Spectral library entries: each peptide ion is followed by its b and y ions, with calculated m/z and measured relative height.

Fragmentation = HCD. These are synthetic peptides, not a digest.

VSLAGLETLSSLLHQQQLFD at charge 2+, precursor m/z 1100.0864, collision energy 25
187.108 8 b2
281.113 36 y2
300.192 26 b3
371.229 32 b4
394.197 21 y3
428.250 22 b5
522.256 36 y4
541.334 39 b6
650.314 6 y5
658.336 2 y11^2
670.377 39 b7
711.404 2 b14^2
771.425 31 b8
775.433 14 b15^2
778.373 7 y6
839.462 32 b16^2
884.509 37 b9
886.465 6 y15^2
903.491 100 b17^2
915.432 49 y7
950.494 4 y17^2
960.033 80 b18^2
971.541 21 b10
1007.036 2 y18^2
1028.516 35 y8
1033.568 21 b19^2
1058.573 6 b11
1141.600 18 y9
1171.657 7 b12
1228.632 45 y10
1284.741 12 b13
1315.664 87 y11
1421.800 24 b14
1428.748 32 y12
1529.796 46 y13
1549.858 24 b15
1658.838 44 y14
1677.917 35 b16
1771.922 7 y15
1805.976 13 b17
1828.944 23 y16
1899.981 5 y17
1919.060 4 b18

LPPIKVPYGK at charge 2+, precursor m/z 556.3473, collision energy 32
147.113 2 y1
204.134 5 y2
211.144 22 b2
308.197 2 b3
367.198 1 y3
402.753 1 y7^2
421.281 1 b4
451.279 25 y8^2
464.250 36 y4
483.295 1 b9^2
499.805 100 y9^2
563.319 7 y5
648.444 1 b6
691.414 8 y6
804.498 5 y7
901.551 65 y8
908.560 1 b8
965.582 1 b9
998.603 3 y9

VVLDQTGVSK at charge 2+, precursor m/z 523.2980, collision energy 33
147.113 20 y1
199.144 54 b2
234.145 9 y2
246.145 1 y5^2
310.174 1 y6^2
312.228 2 b3
333.213 3 y3
390.235 9 y4
424.230 5 y8^2
427.255 1 b4
473.764 2 y9^2
491.282 16 y5
619.341 17 y6
656.361 1 b6
713.383 1 b7
734.368 38 y7
847.452 100 y8
946.520 10 y9

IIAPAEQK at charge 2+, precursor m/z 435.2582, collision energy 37
147.113 15 y1
227.175 80 b2
275.171 45 y2
286.656 37 y5^2
298.213 4 b3
322.174 1 y6^2
395.265 1 b4
404.214 24 y3
475.251 34 y4
572.304 100 y5
643.341 70 y6
756.425 7 y7

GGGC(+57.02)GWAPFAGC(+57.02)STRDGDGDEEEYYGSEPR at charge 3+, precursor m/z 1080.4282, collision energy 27
272.172 9 y2
332.102 4 b4
545.268 2 y5
575.203 6 b6
646.240 14 b7
708.331 3 y6
1000.437 3 y8
1031.417 3 y18^2
1111.432 4 y19^2
1139.943 12 y20^2
1175.462 5 y21^2
1248.996 3 y22^2
1258.522 4 y10
1297.522 100 y23^2
1333.041 37 y24^2
1348.008 2 b25^2
1426.080 7 y25^2
1430.571 8 y12
1454.591 5 y26^2
1602.619 2 y14